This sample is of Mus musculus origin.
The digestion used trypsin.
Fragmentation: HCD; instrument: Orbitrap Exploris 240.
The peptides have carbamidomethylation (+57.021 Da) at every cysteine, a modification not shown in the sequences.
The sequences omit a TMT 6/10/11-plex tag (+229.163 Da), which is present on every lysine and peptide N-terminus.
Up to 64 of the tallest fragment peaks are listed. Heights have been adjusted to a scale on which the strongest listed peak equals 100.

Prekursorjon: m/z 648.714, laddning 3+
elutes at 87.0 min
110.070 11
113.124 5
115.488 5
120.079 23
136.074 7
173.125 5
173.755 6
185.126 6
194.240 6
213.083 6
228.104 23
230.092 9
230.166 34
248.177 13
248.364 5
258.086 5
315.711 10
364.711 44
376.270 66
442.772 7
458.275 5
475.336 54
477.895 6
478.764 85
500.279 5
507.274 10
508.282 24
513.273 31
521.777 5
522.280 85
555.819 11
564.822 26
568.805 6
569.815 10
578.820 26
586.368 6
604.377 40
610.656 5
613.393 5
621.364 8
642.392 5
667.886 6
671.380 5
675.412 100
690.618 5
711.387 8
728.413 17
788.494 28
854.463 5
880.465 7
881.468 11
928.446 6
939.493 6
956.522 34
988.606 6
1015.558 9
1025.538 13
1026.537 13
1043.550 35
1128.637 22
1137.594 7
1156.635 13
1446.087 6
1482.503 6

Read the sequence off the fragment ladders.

Precursor (3+) at m/z 648.714: neutral mass 1943.120 Da.

y series, reading in from the C-terminus, initial value water plus a proton (19.018):
y1 376.270: +357.252 = K(+229.16)
y2 475.336: +99.066 = V
y3 604.377: +129.041 = E
y4 675.412: +71.035 = A
y5 788.494: +113.082 = L/I
y7 988.606: +200.112 = perhaps L/I + S, or T + V (order unknown)
Beyond the last y ion, up to the whole peptide (MH+): 955.52 = a gap (residues unknown)

We read the b series from the N-terminus, starting from a proton (1.007):
b? 613.393: +612.386 = a gap (residues unknown)
b? 728.413: +115.020 = D
b? 956.522: +228.109 = perhaps D + L/I, or E + V, or M + P (order unknown)
b? 1043.550: +87.028 = S
b? 1156.635: +113.085 = L/I

What the steps support is {612.386}D{228.109}SLLAEVK; they leave the rest open. Each L may be isoleucine.

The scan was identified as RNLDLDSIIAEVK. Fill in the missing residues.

612.386: (+229.16)-RNL, 612.391 by calculation
228.109: LD, 228.111 by calculation
Whole peptide: calculated 1943.146 Da, measured 1943.120.

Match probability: 0.99
Assignments:
internal IA: 185.126
intact tag: 230.166
b4²⁺: 364.711
y1: 376.270
y2: 475.336
b6²⁺: 478.764
b7-H2O²⁺: 513.273
b7²⁺: 522.280
b8-H2O²⁺: 569.815
b8²⁺: 578.820
y3-H2O: 586.368
y3: 604.377
b3: 613.393
y4: 675.412
b4-NH3: 711.387
b4: 728.413
y5: 788.494
b6-NH3: 939.493
b6: 956.522
y7: 988.606
a7: 1015.558
b7-H2O: 1025.538
b7-H2O 13C: 1026.537
b7: 1043.550
a8: 1128.637
b8: 1156.635